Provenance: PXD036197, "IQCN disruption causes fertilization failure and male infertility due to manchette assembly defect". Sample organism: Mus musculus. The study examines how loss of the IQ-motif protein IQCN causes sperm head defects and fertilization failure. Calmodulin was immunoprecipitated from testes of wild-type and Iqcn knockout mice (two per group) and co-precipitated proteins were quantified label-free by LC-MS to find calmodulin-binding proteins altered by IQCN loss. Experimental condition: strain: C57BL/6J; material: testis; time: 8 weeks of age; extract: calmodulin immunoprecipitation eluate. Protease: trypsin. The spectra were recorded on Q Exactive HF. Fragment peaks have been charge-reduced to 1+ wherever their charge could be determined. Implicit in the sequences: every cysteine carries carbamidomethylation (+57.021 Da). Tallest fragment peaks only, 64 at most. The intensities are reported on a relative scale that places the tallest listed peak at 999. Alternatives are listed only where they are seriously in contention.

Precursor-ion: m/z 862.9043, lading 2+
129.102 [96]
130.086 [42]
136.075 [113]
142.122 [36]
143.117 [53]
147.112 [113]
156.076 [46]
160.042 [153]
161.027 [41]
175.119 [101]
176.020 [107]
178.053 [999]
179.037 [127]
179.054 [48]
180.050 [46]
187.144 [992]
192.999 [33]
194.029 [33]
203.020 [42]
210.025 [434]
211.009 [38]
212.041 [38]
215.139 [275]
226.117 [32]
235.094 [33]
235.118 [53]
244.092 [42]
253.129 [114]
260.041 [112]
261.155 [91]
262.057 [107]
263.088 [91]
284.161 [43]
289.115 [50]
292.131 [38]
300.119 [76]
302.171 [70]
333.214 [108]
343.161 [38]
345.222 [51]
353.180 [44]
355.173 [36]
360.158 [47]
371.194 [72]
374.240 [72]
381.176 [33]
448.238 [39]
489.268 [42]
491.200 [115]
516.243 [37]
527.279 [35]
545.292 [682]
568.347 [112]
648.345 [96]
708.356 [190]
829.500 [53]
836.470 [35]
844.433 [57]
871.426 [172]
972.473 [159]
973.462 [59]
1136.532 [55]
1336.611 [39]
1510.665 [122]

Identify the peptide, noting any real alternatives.
TISSGGSYTYYPDSVK
Match confidence: firm

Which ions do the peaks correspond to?
187.144 -> a2; 545.292 -> y5; 215.139 -> b2; 708.356 -> y6; 871.426 -> y7; 972.473 -> y8; 1510.665 -> y14; 136.075 -> immonium Y; 147.112 -> y1; 333.214 -> y3; 129.102 -> y1-H2O; 300.119 -> int(PDS); 371.194 -> b4-H2O; 302.171 -> b3; 289.115 -> int(SSGG); 284.161 -> b3-H2O; 130.086 -> y1-NH3; 448.238 -> y4; 1336.611 -> y12; 527.279 -> y5-H2O

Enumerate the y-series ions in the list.
y1, y3, y4, y5, y6, y7, y8, y12 and y14.

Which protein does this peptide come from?
VH7183-DSP2-JH3-CH1 protein (VH7183-DSP2-JH3-CH1, Q65ZL8), residues 69 to 84 (shared; other genes: 31).